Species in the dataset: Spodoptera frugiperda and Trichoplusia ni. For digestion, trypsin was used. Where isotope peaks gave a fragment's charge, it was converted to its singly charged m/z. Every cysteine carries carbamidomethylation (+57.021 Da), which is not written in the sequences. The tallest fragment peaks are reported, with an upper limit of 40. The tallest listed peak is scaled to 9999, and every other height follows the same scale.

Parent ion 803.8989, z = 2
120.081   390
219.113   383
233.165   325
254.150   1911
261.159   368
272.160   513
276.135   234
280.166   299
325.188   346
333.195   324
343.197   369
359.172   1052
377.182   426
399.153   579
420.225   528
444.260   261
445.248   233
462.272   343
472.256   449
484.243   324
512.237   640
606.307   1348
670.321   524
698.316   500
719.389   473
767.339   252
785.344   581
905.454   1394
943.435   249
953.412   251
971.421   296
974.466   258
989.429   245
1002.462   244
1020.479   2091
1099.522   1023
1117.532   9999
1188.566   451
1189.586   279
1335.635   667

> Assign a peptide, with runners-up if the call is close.
GTIFAPN(+0.98)GEIWSWK, confident

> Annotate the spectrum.
120.081	imm(F)
219.113	internal-FA
233.165	internal-IF-CO
254.150	b3-H2O
261.159	internal-IF
272.160	b3
333.195	y2
399.153	internal-PN(+0.98)GE
420.225	y3
472.256	b5-H2O
512.237	internal-PN(+0.98)GEI
606.307	y4
698.316	internal-PN(+0.98)GEIW
719.389	y5
905.454	y7
1002.462	y8-H2O
1020.479	y8
1099.522	y9-H2O
1117.532	y9
1188.566	y10
1335.635	y11

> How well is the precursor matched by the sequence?
The error is +0.3 ppm, given a calculated m/z of 803.8986.

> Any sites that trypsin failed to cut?
The peptide contains none.

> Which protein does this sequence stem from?
SFRICE_008020 (LOC118269726, A0A2H1VTQ6, Spodoptera frugiperda), residues 381 to 394 (not unique: other genes encoding it, 1).